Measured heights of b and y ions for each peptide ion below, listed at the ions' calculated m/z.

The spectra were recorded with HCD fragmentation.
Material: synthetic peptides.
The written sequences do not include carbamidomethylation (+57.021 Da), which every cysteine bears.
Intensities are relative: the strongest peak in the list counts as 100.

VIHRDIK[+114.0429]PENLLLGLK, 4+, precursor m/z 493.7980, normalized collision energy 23
m/z=147.113, relInt=5.00, label=y1+; m/z=213.160, relInt=4.00, label=b2+; m/z=215.655, relInt=5.00, label=y4++; m/z=260.197, relInt=2.00, label=y2+
m/z=272.197, relInt=7.00, label=y5++; m/z=317.218, relInt=25.00, label=y3+; m/z=328.739, relInt=4.00, label=y6++; m/z=350.219, relInt=1.00, label=b3+
m/z=367.719, relInt=1.00, label=b6++; m/z=401.560, relInt=3.00, label=b9+++; m/z=430.302, relInt=100.00, label=y4+; m/z=439.574, relInt=10.00, label=b10+++
m/z=477.269, relInt=31.01, label=b11+++; m/z=488.788, relInt=3.00, label=b7++; m/z=498.808, relInt=2.00, label=y9++; m/z=514.963, relInt=12.00, label=b12+++
m/z=543.386, relInt=58.01, label=y5+; m/z=552.658, relInt=2.00, label=b13+++; m/z=587.344, relInt=18.99, label=y14+++; m/z=601.836, relInt=9.00, label=b9++
m/z=625.039, relInt=3.00, label=y15+++; m/z=656.471, relInt=8.00, label=y6+; m/z=658.857, relInt=30.00, label=b10++; m/z=715.399, relInt=60.99, label=b11++
m/z=734.431, relInt=2.00, label=b6+; m/z=770.513, relInt=3.00, label=y7+; m/z=771.941, relInt=12.00, label=b12++; m/z=976.569, relInt=2.00, label=b7+

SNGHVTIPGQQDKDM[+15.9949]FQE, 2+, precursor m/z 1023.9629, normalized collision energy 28
m/z=276.119, relInt=4.00, label=y2+; m/z=396.163, relInt=45.00, label=b4+; m/z=495.231, relInt=41.99, label=b5+; m/z=596.279, relInt=37.99, label=b6+
m/z=709.363, relInt=66.02, label=b7+; m/z=739.355, relInt=5.00, label=b14++; m/z=812.873, relInt=4.00, label=b15++; m/z=813.345, relInt=7.00, label=y6+
m/z=863.437, relInt=3.00, label=b9+; m/z=894.915, relInt=8.00, label=y15++; m/z=928.372, relInt=4.00, label=y7+; m/z=950.436, relInt=10.00, label=b17++
m/z=991.496, relInt=4.00, label=b10+; m/z=1338.563, relInt=100.00, label=y11+; m/z=1362.676, relInt=4.00, label=b13+; m/z=1451.647, relInt=4.00, label=y12+
m/z=1552.695, relInt=10.00, label=y13+; m/z=1651.763, relInt=4.00, label=y14+

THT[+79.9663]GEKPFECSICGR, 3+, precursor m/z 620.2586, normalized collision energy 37
m/z=175.119, relInt=10.00, label=y1+; m/z=232.140, relInt=12.00, label=y2+; m/z=239.114, relInt=11.00, label=b2+; m/z=253.131, relInt=2.00, label=y4++
m/z=376.663, relInt=4.00, label=y6++; m/z=392.171, relInt=35.01, label=y3+; m/z=505.255, relInt=31.01, label=y4+; m/z=563.244, relInt=22.00, label=y9++
m/z=592.287, relInt=68.99, label=y5+; m/z=627.292, relInt=9.00, label=y10++; m/z=720.324, relInt=4.00, label=y12++; m/z=734.302, relInt=4.00, label=b12++
m/z=752.318, relInt=100.00, label=y6+; m/z=881.360, relInt=77.00, label=y7+; m/z=1028.429, relInt=39.99, label=y8+; m/z=1125.482, relInt=77.00, label=y9+

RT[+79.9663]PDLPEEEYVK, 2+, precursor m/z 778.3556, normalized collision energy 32
m/z=147.113, relInt=36.01, label=y1+; m/z=246.181, relInt=27.00, label=y2+; m/z=338.122, relInt=100.00, label=b2+; m/z=380.673, relInt=1.00, label=b6++
m/z=409.245, relInt=16.00, label=y3+; m/z=445.194, relInt=3.00, label=b7++; m/z=509.716, relInt=7.00, label=b8++; m/z=538.287, relInt=12.00, label=y4+
m/z=550.202, relInt=22.00, label=b4+; m/z=561.272, relInt=2.00, label=y9++; m/z=574.237, relInt=6.00, label=b9++; m/z=655.769, relInt=1.00, label=b10++
m/z=663.286, relInt=33.01, label=b5+; m/z=667.330, relInt=9.00, label=y5+; m/z=796.372, relInt=1.00, label=y6+; m/z=889.382, relInt=9.00, label=b7+
m/z=893.425, relInt=18.01, label=y7+; m/z=1006.509, relInt=17.00, label=y8+; m/z=1018.424, relInt=9.00, label=b8+; m/z=1121.536, relInt=4.00, label=y9+
m/z=1147.467, relInt=25.00, label=b9+; m/z=1218.589, relInt=34.01, label=y10+; m/z=1310.530, relInt=11.00, label=b10+; m/z=1409.599, relInt=5.00, label=b11+